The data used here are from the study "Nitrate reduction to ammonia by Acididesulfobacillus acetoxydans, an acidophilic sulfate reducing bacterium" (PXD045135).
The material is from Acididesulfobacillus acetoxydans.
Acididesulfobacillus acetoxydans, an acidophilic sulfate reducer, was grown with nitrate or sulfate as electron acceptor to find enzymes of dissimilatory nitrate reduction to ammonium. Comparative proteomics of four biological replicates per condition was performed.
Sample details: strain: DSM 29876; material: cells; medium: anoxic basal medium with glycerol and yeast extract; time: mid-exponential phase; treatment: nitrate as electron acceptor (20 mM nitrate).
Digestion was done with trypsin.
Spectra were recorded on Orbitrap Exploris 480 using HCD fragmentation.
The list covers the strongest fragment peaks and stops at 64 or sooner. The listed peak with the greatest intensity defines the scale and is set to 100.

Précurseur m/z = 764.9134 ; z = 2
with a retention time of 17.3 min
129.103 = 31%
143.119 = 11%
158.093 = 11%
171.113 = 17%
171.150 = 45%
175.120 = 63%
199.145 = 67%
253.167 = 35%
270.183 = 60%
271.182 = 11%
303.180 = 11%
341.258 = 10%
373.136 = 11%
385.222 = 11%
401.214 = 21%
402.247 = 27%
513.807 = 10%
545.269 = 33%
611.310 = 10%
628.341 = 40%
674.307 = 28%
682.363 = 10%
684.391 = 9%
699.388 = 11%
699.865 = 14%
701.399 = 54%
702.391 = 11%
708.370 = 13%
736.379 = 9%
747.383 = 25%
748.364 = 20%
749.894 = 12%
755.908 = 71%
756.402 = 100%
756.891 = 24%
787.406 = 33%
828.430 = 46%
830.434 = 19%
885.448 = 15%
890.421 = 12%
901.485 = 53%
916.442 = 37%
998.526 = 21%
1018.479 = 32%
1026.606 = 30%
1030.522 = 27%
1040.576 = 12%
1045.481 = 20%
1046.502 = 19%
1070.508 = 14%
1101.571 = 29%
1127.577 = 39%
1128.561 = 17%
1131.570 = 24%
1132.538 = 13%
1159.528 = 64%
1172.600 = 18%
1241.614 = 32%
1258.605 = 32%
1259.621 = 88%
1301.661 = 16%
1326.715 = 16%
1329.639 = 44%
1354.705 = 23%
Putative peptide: IRSAAEAEGLENLR (almost certain)
PTMs: none; Chemical formula: C63H109N21O23; Calculated monoisotopic mass: 1527.8005 Da; Precursor error: +7.7 ppm; Share of listed intensity explained: 52%; Bonds covered: 13 of 13; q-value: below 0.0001; Taxon: Acididesulfobacillus acetoxydans; Measured neutral mass: 1527.812 Da; Residues whose order the peaks leave open: none
What each peak is: internal GL-CO = 143.119, y1-NH3 = 158.093, internal GL = 171.113, y1 = 175.120, b2-NH3 = 253.167, y2-NH3 = 271.182, y3-NH3 = 385.222, y3 = 402.247, b6-NH3 = 611.310, b6 = 628.341, b7-NH3 = 682.363, b7 = 699.388, y13-NH3^2 = 699.865, y6 = 701.399, y13^2 = 708.370, precursor-H2O^2 = 755.908, precursor-NH3^2 = 756.402, b8 = 828.430, y7 = 830.434, b9 = 885.448, y8 = 901.485, b10 = 998.526, y9 = 1030.522, y10 = 1101.571, b11 = 1127.577, y11 = 1172.600, b12 = 1241.614, y12 = 1259.621, a13 = 1326.715, b13 = 1354.705
Probable second peptide in the scan: VVAVNEELEGSPER (2+), giving b2 = 199.145, b3 = 270.183, y5 = 545.269, y8 = 916.442, y9 = 1045.481, y10 = 1159.528, y11 = 1258.605, y12 = 1329.639